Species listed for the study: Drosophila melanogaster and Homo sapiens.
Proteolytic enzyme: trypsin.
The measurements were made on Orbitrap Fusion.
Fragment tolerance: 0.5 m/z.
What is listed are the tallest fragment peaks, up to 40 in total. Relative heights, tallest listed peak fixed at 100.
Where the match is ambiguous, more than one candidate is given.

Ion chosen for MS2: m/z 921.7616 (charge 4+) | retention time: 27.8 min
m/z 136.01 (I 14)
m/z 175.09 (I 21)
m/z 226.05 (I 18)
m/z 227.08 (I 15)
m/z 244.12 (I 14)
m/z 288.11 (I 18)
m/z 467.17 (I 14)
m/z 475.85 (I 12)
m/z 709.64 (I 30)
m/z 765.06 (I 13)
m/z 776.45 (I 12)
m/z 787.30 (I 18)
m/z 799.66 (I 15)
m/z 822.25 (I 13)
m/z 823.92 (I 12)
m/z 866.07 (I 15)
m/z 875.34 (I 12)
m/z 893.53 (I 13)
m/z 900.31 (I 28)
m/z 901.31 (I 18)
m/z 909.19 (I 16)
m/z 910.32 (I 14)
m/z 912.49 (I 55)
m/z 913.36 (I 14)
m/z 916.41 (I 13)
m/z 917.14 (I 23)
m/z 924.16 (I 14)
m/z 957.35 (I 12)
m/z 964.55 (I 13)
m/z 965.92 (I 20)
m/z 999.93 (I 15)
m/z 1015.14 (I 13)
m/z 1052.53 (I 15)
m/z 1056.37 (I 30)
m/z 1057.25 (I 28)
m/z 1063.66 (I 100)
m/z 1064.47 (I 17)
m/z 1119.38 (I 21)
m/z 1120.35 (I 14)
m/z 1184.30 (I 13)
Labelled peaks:
| m/z | ion |
|---|---|
| 244.12 | y2 +PK |
| 1015.14 | y18^2 |
| 1063.66 | y19^2 +P |
| 709.64 | y19^3 |
| 893.53 | b9 |
| 964.55 | b10 +A |
| 776.45 | b8-H2O |
| 875.34 | y23^3 or b9-H2O |
ID: VPNLVVATVAPQLQQPPLQQHQQQQTSPVVVSPK (0.60)
Neutral mass: 3683.017 Da